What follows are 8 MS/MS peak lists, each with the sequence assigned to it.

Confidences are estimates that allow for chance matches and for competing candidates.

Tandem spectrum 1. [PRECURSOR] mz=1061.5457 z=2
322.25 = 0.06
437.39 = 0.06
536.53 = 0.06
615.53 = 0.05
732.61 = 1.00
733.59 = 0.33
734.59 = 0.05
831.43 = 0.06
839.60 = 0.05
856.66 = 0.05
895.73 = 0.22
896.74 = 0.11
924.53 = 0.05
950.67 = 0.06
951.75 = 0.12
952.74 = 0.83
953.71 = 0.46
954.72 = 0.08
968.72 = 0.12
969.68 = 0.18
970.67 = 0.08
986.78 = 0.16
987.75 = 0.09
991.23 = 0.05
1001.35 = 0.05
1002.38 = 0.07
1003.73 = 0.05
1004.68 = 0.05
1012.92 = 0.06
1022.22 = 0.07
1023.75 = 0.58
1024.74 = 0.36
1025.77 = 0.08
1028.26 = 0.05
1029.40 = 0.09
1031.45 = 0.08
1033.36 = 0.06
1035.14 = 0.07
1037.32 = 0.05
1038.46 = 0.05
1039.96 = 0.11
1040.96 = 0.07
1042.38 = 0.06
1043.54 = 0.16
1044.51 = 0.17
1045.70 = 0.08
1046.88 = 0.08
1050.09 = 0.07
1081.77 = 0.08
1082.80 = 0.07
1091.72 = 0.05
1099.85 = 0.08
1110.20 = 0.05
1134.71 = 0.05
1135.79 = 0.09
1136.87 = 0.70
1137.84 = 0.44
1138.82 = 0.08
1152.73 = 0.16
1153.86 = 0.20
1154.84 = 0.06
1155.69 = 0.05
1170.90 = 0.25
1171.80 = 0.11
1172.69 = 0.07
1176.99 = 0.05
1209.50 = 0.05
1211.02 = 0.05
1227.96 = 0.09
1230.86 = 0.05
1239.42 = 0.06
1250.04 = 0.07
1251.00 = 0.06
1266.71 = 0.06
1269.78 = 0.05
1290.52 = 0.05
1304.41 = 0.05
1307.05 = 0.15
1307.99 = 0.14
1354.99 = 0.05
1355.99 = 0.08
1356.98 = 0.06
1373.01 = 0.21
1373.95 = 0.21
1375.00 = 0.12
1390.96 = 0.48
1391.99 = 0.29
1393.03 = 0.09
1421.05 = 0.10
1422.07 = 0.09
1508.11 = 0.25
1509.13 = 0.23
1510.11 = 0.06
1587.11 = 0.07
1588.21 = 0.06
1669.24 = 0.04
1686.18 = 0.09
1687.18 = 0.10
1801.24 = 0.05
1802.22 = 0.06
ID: GLEDSISNGILAGYPVVDFR (confidence 99%)
Modified residues: none
Mass error: +1.2 ppm
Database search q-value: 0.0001
Fragment annotation:
437.39 → y3
536.53 → y4
732.61 → y6
895.73 → y7
952.74 → y8
1023.75 → y9
1136.87 → y10
1250.04 → y11
1307.05 → y12
1421.05 → y13
1508.11 → y14
1033.36 → y19 2+
615.53 → b6
986.78 → b10
1099.85 → b11
1170.90 → b12
1227.96 → b13
1390.96 → b14
1587.11 → b16
1686.18 → b17
1801.24 → b18
856.66 → b9-NH3
968.72 → b10-H2O
969.68 → b10-NH3
1081.77 → b11-H2O
1153.86 → b12-NH3
1373.01 → b14-H2O
1373.95 → b14-NH3
1669.24 → b17-NH3
733.59 → y6 M+1
896.74 → y7 M+1
953.71 → y8 M+1
970.67 → b10-NH3 M+1
987.75 → b10 M+1
1024.74 → y9 M+1
1137.84 → y10 M+1
1154.84 → b12-NH3 M+1
1171.80 → b12 M+1
1251.00 → y11 M+1
1307.99 → y12 M+1
1375.00 → b14-NH3 M+1
1391.99 → b14 M+1
1422.07 → y13 M+1
1509.13 → y14 M+1
1588.21 → b16 M+1
1687.18 → b17 M+1
1802.22 → b18 M+1

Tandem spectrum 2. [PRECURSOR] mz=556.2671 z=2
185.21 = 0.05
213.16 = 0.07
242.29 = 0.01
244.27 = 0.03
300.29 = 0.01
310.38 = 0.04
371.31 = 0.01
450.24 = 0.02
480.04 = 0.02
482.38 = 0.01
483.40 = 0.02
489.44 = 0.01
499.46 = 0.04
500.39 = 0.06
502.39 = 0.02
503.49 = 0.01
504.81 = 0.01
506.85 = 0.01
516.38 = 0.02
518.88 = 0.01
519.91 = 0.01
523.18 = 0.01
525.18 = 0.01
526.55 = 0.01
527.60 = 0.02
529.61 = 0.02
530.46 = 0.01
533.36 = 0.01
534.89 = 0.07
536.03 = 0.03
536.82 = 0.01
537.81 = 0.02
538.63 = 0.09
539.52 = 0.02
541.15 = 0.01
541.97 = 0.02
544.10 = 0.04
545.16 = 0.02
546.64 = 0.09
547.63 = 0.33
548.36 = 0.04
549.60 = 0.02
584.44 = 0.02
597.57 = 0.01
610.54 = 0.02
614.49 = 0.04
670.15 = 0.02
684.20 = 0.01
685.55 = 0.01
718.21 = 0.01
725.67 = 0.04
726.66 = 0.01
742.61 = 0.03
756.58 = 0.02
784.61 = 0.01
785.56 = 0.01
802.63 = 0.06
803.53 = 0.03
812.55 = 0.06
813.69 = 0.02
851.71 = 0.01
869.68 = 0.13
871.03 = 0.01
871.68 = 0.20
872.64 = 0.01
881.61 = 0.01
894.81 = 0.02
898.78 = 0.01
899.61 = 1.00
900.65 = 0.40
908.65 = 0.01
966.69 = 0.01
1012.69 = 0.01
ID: VISSDNADYK (confidence 99%)
Modified residues: none
Mass error: +0.3 ppm
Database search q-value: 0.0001
Fragment annotation:
310.38 → y2
610.54 → y5
812.55 → y7
899.61 → y8
502.39 → b5
802.63 → b8
547.63 → p-H2O 2+
503.49 → b5 M+1
803.53 → b8 M+1
813.69 → y7 M+1
900.65 → y8 M+1

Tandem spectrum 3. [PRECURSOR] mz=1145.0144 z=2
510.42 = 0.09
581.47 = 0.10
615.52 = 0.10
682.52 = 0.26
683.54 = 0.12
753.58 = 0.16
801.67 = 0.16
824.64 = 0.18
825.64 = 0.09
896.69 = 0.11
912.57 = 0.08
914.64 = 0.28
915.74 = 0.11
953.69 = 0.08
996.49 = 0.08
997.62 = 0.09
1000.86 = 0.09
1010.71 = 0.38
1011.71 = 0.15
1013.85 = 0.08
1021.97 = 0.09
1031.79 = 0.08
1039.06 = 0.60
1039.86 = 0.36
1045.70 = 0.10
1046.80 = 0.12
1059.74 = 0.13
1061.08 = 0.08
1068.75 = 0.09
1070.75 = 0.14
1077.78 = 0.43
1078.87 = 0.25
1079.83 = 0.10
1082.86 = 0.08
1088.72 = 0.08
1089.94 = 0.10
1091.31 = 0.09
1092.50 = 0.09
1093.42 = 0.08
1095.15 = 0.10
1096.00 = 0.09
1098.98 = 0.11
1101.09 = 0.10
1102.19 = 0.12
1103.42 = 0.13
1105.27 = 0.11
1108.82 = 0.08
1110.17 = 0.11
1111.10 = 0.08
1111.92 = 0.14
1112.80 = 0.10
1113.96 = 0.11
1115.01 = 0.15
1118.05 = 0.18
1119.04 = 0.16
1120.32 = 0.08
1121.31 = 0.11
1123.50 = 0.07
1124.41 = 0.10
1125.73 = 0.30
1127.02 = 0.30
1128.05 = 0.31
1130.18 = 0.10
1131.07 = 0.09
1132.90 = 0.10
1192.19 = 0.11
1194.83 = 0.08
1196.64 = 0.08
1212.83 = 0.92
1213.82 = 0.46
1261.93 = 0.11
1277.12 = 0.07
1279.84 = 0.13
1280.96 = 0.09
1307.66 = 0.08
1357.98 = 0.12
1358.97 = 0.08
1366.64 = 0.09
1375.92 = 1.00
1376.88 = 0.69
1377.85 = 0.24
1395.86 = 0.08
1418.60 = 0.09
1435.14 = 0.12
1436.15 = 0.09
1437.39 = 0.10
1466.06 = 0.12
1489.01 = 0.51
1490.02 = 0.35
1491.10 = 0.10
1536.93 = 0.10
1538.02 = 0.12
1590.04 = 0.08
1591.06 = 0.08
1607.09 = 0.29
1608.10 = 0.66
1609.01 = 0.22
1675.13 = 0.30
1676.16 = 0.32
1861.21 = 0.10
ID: LDEAGEWLYSDGEAATASEFK (confidence 99%)
Modified residues: none
Mass error: +0.9 ppm
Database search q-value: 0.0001
Fragment annotation:
510.42 → y4
581.47 → y5
682.52 → y6
753.58 → y7
824.64 → y8
953.69 → y9
1010.71 → y10
1125.73 → y11
1212.83 → y12
1375.92 → y13
1489.01 → y14
1675.13 → y15
1861.21 → y17
1088.72 → y20 2+
615.52 → b6
801.67 → b7
914.64 → b8
1077.78 → b9
1279.84 → b11
1536.93 → b14
1608.10 → b15
1108.82 → y11-NH3
1194.83 → y12-H2O
896.69 → b8-H2O
1059.74 → b9-H2O
1590.04 → b15-H2O
683.54 → y6 M+1
825.64 → y8 M+1
915.74 → b8 M+1
1011.71 → y10 M+1
1078.87 → b9 M+1
1213.82 → y12 M+1
1280.96 → b11 M+1
1376.88 → y13 M+1
1490.02 → y14 M+1
1538.02 → b14 M+1
1591.06 → b15-H2O M+1
1609.01 → b15 M+1
1676.16 → y15 M+1

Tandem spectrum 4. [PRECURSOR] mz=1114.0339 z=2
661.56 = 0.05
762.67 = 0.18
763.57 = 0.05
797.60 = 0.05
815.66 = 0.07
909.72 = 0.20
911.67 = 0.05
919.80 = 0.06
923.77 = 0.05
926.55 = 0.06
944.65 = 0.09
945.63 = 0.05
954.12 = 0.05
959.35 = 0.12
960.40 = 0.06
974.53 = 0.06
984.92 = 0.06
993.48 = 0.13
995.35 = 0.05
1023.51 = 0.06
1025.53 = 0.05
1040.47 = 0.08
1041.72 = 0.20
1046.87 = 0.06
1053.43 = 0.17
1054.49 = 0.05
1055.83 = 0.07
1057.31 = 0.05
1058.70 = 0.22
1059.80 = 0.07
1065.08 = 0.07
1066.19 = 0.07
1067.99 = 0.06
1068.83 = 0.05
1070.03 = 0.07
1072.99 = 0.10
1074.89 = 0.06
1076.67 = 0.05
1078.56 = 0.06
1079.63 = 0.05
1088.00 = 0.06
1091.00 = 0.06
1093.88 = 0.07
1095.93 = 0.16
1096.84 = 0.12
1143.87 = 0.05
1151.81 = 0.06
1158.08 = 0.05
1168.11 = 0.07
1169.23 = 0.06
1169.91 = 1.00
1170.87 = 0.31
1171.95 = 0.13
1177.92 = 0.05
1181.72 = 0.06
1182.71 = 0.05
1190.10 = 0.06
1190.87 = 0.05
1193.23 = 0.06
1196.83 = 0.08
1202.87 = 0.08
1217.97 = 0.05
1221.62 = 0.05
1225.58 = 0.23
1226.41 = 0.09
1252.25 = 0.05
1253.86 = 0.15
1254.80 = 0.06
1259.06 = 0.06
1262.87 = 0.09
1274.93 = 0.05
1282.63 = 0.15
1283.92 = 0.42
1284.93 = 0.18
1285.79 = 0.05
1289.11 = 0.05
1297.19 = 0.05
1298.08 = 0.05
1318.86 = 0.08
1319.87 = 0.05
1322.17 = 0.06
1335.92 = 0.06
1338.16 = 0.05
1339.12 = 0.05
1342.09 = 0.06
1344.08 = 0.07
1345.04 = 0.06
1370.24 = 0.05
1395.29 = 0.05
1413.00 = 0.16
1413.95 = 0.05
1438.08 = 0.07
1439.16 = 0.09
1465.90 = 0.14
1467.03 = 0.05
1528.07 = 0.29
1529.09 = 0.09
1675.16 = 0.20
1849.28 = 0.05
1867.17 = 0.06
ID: LEFYFDENPYFTNSVLTK (confidence 99%)
Modified residues: none
Mass error: +0.5 ppm
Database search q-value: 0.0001
Fragment annotation:
661.56 → y6
762.67 → y7
909.72 → y8
1072.99 → y9
1169.91 → y10
1283.92 → y11
1413.00 → y12
1528.07 → y13
1675.16 → y14
815.66 → b6
944.65 → b7
1058.70 → b8
1318.86 → b10
1465.90 → b11
1867.17 → b15
1055.83 → y9-NH3
1151.81 → y10-H2O
797.60 → b6-H2O
926.55 → b7-H2O
1041.72 → b8-NH3
763.57 → y7 M+1
945.63 → b7 M+1
1059.80 → b8 M+1
1170.87 → y10 M+1
1284.93 → y11 M+1
1319.87 → b10 M+1
1413.95 → y12 M+1
1467.03 → b11 M+1
1529.09 → y13 M+1

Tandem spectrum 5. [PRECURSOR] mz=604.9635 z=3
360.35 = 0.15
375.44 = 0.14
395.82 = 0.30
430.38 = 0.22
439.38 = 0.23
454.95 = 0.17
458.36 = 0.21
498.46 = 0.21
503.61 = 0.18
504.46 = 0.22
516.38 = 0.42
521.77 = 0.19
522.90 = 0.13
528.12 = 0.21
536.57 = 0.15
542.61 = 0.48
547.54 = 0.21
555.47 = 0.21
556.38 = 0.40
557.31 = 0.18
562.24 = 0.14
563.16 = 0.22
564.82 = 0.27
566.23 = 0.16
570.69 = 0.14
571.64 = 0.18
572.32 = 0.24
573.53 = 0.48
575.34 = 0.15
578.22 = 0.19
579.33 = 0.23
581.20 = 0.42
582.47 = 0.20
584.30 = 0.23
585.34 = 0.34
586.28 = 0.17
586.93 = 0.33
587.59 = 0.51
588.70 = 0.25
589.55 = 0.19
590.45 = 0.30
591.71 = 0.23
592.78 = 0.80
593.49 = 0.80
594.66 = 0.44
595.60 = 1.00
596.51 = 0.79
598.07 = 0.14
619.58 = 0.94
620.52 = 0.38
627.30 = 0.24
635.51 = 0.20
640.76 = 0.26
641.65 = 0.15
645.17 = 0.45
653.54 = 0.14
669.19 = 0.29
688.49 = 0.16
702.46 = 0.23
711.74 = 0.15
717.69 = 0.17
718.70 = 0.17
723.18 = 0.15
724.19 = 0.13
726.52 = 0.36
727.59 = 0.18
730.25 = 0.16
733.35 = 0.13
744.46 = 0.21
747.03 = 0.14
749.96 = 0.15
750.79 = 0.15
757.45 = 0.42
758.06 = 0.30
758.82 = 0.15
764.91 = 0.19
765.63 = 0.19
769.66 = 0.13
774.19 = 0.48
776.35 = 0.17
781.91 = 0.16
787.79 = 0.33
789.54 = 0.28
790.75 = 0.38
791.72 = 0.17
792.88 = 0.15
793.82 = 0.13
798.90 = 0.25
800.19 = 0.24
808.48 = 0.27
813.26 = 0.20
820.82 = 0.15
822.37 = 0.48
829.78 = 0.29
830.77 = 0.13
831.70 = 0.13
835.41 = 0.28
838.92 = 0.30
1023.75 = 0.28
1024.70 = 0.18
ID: HETATIHSFSWGVANR (confidence 95%)
Modified residues: none
Mass error: -0.9 ppm
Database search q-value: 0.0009
Source protein: Glutamine synthetase (SELMODRAFT_82032, D8R0E7)
Fragment annotation:
360.35 → y3
516.38 → y5
702.46 → y6
789.54 → y7
581.20 → y10 2+
774.19 → y14 2+
395.82 → b7 2+
556.38 → b10 2+
439.38 → b8 2+ or b4

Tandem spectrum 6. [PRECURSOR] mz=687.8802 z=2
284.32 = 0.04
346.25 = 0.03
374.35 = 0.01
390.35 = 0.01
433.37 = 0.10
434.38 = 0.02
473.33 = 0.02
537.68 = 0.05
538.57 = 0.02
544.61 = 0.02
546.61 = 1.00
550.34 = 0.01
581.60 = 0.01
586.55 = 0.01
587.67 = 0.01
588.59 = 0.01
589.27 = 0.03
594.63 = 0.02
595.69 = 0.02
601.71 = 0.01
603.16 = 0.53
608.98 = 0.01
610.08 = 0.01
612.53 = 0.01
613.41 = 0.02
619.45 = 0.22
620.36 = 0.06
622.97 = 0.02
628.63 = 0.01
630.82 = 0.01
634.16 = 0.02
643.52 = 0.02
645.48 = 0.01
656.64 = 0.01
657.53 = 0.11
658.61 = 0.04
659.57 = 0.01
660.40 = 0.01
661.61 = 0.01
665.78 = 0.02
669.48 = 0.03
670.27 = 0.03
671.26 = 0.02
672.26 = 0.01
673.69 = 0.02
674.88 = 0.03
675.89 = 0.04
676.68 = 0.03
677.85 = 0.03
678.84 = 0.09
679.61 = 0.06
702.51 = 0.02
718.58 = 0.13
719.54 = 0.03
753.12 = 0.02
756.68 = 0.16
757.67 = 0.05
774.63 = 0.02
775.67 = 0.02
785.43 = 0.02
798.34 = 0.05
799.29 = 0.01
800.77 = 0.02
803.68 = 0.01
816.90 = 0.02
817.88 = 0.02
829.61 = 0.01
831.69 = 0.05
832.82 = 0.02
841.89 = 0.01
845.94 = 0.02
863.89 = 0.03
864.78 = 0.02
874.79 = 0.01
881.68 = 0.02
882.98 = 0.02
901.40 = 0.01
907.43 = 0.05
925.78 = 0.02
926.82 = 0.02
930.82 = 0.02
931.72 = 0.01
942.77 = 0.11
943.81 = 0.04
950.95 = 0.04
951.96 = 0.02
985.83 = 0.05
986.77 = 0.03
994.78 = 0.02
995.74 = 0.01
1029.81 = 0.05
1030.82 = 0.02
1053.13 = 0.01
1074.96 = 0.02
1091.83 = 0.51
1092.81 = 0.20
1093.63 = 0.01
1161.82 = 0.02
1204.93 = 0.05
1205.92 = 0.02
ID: AVLPYLVWSNGR (confidence 99%)
Modified residues: none
Mass error: +0.2 ppm
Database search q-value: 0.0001
Fragment annotation:
346.25 → y3
433.37 → y4
619.45 → y5
718.58 → y6
831.69 → y7
994.78 → y8
1091.83 → y9
546.61 → y9 2+
1204.93 → y10
603.16 → y10 2+
284.32 → b3
657.53 → b6
756.68 → b7
942.77 → b8
1029.81 → b9
678.84 → p-H2O 2+
434.38 → y4 M+1
620.36 → y5 M+1
658.61 → b6 M+1
719.54 → y6 M+1
757.67 → b7 M+1
832.82 → y7 M+1
943.81 → b8 M+1
995.74 → y8 M+1
1030.82 → b9 M+1
1092.81 → y9 M+1
1205.92 → y10 M+1

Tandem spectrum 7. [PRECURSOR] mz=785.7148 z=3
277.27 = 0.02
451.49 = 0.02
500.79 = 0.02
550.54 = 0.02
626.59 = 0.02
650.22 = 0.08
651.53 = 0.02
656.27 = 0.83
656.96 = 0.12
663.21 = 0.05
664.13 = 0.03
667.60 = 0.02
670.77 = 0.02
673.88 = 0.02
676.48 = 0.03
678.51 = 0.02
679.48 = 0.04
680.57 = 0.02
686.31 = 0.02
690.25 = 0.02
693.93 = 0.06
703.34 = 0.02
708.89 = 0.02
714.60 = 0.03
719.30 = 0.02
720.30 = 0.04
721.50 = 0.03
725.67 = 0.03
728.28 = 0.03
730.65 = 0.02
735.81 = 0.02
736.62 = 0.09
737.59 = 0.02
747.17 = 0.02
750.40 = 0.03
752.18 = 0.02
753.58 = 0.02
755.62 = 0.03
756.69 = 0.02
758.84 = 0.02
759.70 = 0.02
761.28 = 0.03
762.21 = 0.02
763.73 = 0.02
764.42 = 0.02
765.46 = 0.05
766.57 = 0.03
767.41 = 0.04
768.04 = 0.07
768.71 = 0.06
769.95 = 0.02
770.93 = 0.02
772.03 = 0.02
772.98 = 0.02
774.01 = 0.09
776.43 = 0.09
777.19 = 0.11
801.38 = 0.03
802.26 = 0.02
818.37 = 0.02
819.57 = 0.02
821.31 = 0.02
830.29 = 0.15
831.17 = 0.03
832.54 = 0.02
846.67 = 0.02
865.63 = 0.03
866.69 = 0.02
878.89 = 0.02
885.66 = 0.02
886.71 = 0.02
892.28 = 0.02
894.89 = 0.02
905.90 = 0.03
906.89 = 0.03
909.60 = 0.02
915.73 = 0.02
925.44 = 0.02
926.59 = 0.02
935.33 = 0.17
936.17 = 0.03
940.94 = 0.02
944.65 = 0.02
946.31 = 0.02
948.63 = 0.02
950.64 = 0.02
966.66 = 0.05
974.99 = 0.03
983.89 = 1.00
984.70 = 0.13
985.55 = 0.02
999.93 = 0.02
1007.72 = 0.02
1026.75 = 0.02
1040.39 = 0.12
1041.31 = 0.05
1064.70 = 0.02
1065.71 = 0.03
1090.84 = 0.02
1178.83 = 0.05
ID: EFLPPLGYSHFTTEGEVEFR (confidence 99%)
Modified residues: none
Mass error: +0.3 ppm
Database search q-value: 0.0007
Fragment annotation:
865.63 → y7
966.66 → y8
676.48 → y11 2+
935.33 → y16 2+
983.89 → y17 2+
656.27 → y17 3+
1040.39 → y18 2+
277.27 → b2
650.22 → y17-H2O 3+
736.62 → y6 or b7-H2O
830.29 → y14 2+ or b15-H2O 2+
866.69 → y7 M+1

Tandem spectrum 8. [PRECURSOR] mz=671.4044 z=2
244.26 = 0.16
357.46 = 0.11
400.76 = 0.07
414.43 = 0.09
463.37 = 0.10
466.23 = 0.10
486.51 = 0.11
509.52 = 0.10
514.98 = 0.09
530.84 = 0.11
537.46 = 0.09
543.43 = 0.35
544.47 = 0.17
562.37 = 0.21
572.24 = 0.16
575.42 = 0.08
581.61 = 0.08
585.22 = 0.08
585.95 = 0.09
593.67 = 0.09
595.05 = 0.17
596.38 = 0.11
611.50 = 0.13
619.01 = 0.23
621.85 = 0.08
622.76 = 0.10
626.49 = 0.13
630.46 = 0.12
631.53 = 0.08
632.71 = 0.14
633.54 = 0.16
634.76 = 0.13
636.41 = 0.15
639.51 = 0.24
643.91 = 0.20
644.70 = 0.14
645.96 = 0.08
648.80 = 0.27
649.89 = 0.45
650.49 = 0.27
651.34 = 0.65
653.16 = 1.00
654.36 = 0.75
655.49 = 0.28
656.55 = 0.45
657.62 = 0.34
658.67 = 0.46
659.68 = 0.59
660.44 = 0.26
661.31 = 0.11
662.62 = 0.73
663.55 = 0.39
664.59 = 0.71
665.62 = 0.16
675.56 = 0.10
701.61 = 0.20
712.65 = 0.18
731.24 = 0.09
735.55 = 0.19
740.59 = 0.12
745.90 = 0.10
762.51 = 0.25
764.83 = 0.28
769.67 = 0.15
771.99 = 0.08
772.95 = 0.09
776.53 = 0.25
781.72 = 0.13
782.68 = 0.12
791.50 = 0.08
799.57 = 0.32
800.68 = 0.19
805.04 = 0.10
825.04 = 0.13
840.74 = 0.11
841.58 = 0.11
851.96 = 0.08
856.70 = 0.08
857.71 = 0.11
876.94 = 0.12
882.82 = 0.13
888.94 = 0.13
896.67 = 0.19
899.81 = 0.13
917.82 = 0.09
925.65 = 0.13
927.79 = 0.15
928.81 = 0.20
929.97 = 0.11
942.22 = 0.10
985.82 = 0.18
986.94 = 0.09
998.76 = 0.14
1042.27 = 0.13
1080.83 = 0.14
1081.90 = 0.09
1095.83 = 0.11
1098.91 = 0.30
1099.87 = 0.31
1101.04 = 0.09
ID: TSLLSALLGEIPK (confidence 90%)
Modified residues: none
Mass error: +2.0 ppm
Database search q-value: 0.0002
Source protein: ATP-binding cassette transporter, subfamily C, member 12, SmABCC12 (SmABCC12, D8RAX3)
Fragment annotation:
244.26 → y2
357.46 → y3
486.51 → y4
543.43 → y5
656.55 → y6
769.67 → y7
840.74 → y8
927.79 → y9
799.57 → b8
856.70 → b9
1080.83 → b11-H2O
662.62 → p-H2O 2+
800.68 → b8 M+1
1081.90 → b11-H2O M+1

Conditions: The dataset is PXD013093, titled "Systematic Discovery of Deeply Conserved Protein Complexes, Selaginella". Sample origin: Selaginella moellendorffii. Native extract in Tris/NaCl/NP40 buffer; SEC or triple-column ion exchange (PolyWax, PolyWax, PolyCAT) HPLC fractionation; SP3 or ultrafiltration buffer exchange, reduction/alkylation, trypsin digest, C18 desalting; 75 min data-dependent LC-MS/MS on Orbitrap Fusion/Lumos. Proteolytic enzyme: trypsin. Analysis was carried out on Orbitrap Fusion Lumos. Fragments were measured at unit resolution, so match them within 0.5 m/z.